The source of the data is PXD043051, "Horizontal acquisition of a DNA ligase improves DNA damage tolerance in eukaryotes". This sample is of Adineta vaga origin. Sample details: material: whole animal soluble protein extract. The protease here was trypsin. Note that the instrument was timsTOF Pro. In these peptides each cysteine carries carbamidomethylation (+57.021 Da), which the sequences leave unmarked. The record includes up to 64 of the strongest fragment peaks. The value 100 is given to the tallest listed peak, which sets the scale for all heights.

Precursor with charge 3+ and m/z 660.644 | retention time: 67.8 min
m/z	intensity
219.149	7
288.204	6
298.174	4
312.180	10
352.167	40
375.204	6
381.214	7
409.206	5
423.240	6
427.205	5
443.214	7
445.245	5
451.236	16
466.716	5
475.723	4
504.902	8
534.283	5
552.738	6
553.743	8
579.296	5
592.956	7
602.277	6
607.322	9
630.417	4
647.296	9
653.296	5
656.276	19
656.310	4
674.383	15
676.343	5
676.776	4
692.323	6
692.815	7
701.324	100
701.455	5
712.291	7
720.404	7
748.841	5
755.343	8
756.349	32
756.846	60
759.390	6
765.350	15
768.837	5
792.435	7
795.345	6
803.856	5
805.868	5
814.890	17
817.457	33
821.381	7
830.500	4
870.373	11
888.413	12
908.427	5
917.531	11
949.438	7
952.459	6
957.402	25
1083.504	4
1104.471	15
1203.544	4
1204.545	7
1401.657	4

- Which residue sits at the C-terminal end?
  Arginine (R).

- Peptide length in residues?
  The peptide has 17 residues.

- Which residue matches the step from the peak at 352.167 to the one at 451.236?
  The peaks are 99.069 apart, matching valine (V) with residue mass 99.068.

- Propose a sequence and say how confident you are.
  GFFVQPTVFSDVNDN[Deamidated]HR (prob. 95%)

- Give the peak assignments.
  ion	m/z
int. PTV	298.174
y2	312.180
b3	352.167
int. FVQ	375.204
a4	423.240
y3	427.205
int. PTVF	445.245
b4	451.236
y9 2+	552.738
b5	579.296
y10 2+	602.277
y5	656.276
b6	676.343
y12-H2O 2+	692.323
y12-NH3 2+	692.815
y12 2+	701.324
y6	755.343
y13-H2O 2+	756.349
y13-NH3 2+	756.846
b7-H2O	759.390
y13 2+	765.350
y14 2+	814.890
y7	870.373
y15 2+	888.413
y8	957.402
y9	1104.471
y10	1203.544
y12	1401.657